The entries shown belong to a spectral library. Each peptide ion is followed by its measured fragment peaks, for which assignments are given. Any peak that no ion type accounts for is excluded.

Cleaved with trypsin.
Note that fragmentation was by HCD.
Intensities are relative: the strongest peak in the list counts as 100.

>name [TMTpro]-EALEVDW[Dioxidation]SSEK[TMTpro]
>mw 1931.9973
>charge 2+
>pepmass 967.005
| m/z | I | Ion |
| ---: | ---: | ---: |
| 434.2572 | 100 | b1 |
| 747.4211 | 96 | b4 |
| 451.3202 | 88 | y1 |
| 505.2947 | 78 | b2 |
| 618.3784 | 59 | b3 |
| 961.5168 | 58 | b6 |
| 305.2145 | 56 | tag ion |
| 846.4896 | 42 | b5 |
| 972.4955 | 41 | y5 |
| 1087.5221 | 40 | y6 |
| 667.3951 | 32 | y3 |
| 1186.5913 | 32 | y7 |
| 754.4276 | 29 | y4 |
| 955.4691 | 27 | y5-NH3 |
| 580.3624 | 24 | y2 |
| 1315.6339 | 23 | y8 |
| 406.2623 | 22 | a1 |
| 1499.7550 | 20 | y10 |
| 1179.5853 | 17 | b7 |
| 1482.6935 | 16 | b10 |
| 958.0019 | 14 | prec-H2O(2+) |
| 1428.7198 | 14 | y9 |
| 719.4265 | 14 | a4 |
| 590.3839 | 14 | a3 |
| 477.2996 | 13 | a2 |
| 1266.6155 | 11 | b8 |
Certainty: very likely

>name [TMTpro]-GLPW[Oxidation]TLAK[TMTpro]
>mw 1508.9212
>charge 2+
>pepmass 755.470
| m/z | I | Ion |
| ---: | ---: | ---: |
| 475.3206 | 100 | b2 |
| 451.3203 | 76 | y1 |
| 362.2360 | 74 | b1 |
| 1035.6169 | 73 | y6 |
| 447.3253 | 52 | a2 |
| 522.3577 | 44 | y2 |
| 305.2146 | 33 | tag ion |
| 635.4427 | 25 | y3 |
| 736.4893 | 22 | y4 |
| 875.4922 | 22 | b5 |
| 988.5798 | 15 | b6 |
| 300.1344 | 14 | internal PW[Oxidation] |
| 774.4484 | 13 | b4 |
| 401.1812 | 13 | internal PW[Oxidation]T |
| 1059.6132 | 12 | b7 |
| 938.5595 | 8 | y5 |
| 383.1712 | 8 | internal PW[Oxidation]T-H2O |
| 514.2673 | 7 | internal LPW[Oxidation]T |
| 746.4528 | 6 | a4 |
| 272.1396 | 6 | internal PW[Oxidation]-CO |
| 970.5652 | 5 | b6-H2O |
| 857.4811 | 5 | b5-H2O |
| 960.5798 | 5 | a6 |
Certainty: very likely

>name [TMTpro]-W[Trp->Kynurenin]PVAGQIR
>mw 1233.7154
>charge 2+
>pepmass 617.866
| m/z | I | Ion |
| ---: | ---: | ---: |
| 740.4418 | 100 | y7 |
| 495.2891 | 61 | b1 |
| 175.1191 | 45 | y1 |
| 723.4152 | 22 | y7-NH3 |
| 691.4103 | 16 | b3 |
| 453.2460 | 16 | internal PVAGQ |
| 271.1766 | 12 | y2-NH3 |
| 257.1245 | 12 | internal AGQ |
| 158.0926 | 10 | y1-NH3 |
| 544.3207 | 10 | y5 |
| 566.3299 | 9 | internal PVAGQI |
| 947.5270 | 9 | b6 |
| 305.2147 | 8 | tag ion |
| 473.2834 | 8 | y4 |
| 762.4475 | 8 | b4 |
| 268.1656 | 7 | internal PVA |
| 527.2941 | 7 | y5-NH3 |
| 288.2033 | 6 | y2 |
| 101.0715 | 6 | Imm-Q |
| 325.1876 | 5 | internal PVAG |
| 819.4675 | 5 | b5 |
| 456.2567 | 5 | y4-NH3 |
| 643.3901 | 4 | y6 |
| 370.2089 | 4 | internal AGQI |
| 663.4167 | 4 | a3 |
| 112.0874 | 4 | Imm-R-NH3 |
Certainty: very likely

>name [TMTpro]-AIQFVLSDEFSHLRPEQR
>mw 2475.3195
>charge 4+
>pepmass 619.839
| m/z | I | Ion |
| ---: | ---: | ---: |
| 120.0811 | 100 | Imm-F |
| 617.3947 | 89 | b3 |
| 489.3362 | 59 | b2 |
| 807.4058 | 51 | y13(2+) |
| 750.8637 | 48 | y12(2+) |
| 764.4632 | 48 | b4 |
| 376.2518 | 48 | b1 |
| 303.1778 | 32 | y2 |
| 649.8342 | 26 | y10(2+) |
| 101.0715 | 23 | Imm-Q |
| 175.1192 | 18 | y1 |
| 529.2734 | 18 | y4 |
| 707.3472 | 13 | y11(2+) |
| 856.9396 | 12 | y14(2+) |
| 585.3132 | 12 | y9(2+) |
| 110.0717 | 11 | Imm-H |
| 863.5311 | 9 | b5 |
| 930.4771 | 8 | y15(2+) |
| 219.1494 | 8 | internal FV-CO |
| 736.4670 | 8 | a4 |
| 781.4319 | 7 | y6-NH3 |
| 798.8989 | 7 | y13-NH3(2+) |
| 348.2569 | 7 | a1 |
| 742.3516 | 6 | y12-NH3(2+) |
| 668.3472 | 6 | y5-NH3 |
| 511.7793 | 6 | y8(2+) |
| 640.8301 | 6 | y10-H2O(2+) |
| 305.2144 | 5 | tag ion |
| 461.3402 | 5 | a2 |
| 589.4006 | 5 | a3 |
| 1005.5248 | 5 | y8-NH3 |
| 332.1091 | 4 | internal SDE |
| 203.0665 | 4 | internal SD |
| 918.4894 | 4 | y7-NH3 |
| 247.1443 | 4 | internal FV |
| 468.2628 | 4 | y7(2+) |
| 747.4351 | 4 | b4-NH3 |
| 112.0874 | 3 | Imm-R-NH3 |
| 798.3998 | 3 | y13-H2O(2+) |
| 286.1511 | 3 | y2-NH3 |
| 741.8590 | 3 | y12-H2O(2+) |
| 698.8348 | 3 | y11-NH3(2+) |
| 245.0772 | 3 | internal DE |
| 848.4324 | 3 | y14-NH3(2+) |
| 459.7497 | 2 | y7-NH3(2+) |
Certainty: near certain

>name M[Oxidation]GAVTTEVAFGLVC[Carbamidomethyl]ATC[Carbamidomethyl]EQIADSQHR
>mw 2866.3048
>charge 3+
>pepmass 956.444
| m/z | I | Ion |
| ---: | ---: | ---: |
| 205.0643 | 100 | b2 |
| 276.1014 | 92 | b3 |
| 527.2689 | 58 | y4 |
| 713.3328 | 38 | y6 |
| 1576.6689 | 29 | y13 M+1 |
| 248.1065 | 24 | a3 |
| 212.1031 | 24 | b3-CH4SO |
| 175.1191 | 23 | y1 |
| 1575.6659 | 19 | y13 |
| 642.2961 | 18 | y5 |
| 1345.6001 | 18 | y11 M+1 |
| 826.4168 | 17 | y7 |
| 1344.5968 | 17 | y11 |
| 120.0811 | 14 | Imm-F |
| 1244.5519 | 14 | y10 M+1 |
| 954.4755 | 14 | y8 |
| 1416.6383 | 14 | y12 M+1 |
| 1415.6340 | 13 | y12 |
| 1243.5497 | 13 | y10 |
| 312.1777 | 13 | y2 |
| 1675.7366 | 13 | y14 M+1 |
| 141.0659 | 12 | b2-CH4SO |
| 375.1700 | 12 | b4 |
| 347.1748 | 12 | a4 |
| 1083.5179 | 10 | y9 |
| 276.1335 | 10 | internal AFG |
| 314.1345 | 9 | internal TTE-H2O |
| 1845.8440 | 9 | y16 M+1 |
| 231.0977 | 9 | internal TE |
| 318.1813 | 8 | internal VAF |
| 185.0923 | 7 | internal TT-H2O |
| 330.1658 | 7 | internal TEV |
| 1674.7330 | 7 | y14 |
| 332.1452 | 7 | internal TTE |
| 431.2155 | 7 | internal VTTE |
| 177.0694 | 6 | a2 |
| 389.2186 | 6 | internal AFGL |
| 143.1180 | 6 | internal AV-CO |
| 201.1236 | 6 | internal VT |
| 311.1715 | 5 | b4-CH4SO |
| 171.1129 | 5 | internal AV |
| 203.1028 | 5 | internal TT |
| 937.4520 | 5 | y8-NH3 |
| 333.1231 | 5 | internal C[Carbamidomethyl]AT |
| 1559.6469 | 5 | y13-NH3 M+1 |
| 1844.8408 | 5 | y16 |
| 440.2373 | 5 | y3 |
| 232.0751 | 4 | internal C[Carbamidomethyl]A |
| 1558.6494 | 4 | y13-NH3 |
| 315.1120 | 4 | internal C[Carbamidomethyl]AT-H2O |
| 876.4120 | 4 | b9 |
| 258.0909 | 4 | b3-H2O |
| 219.1130 | 4 | internal AF |
| 418.1394 | 4 | internal C[Carbamidomethyl]EQ |
| 458.2072 | 4 | b5-H2O |
Certainty: near certain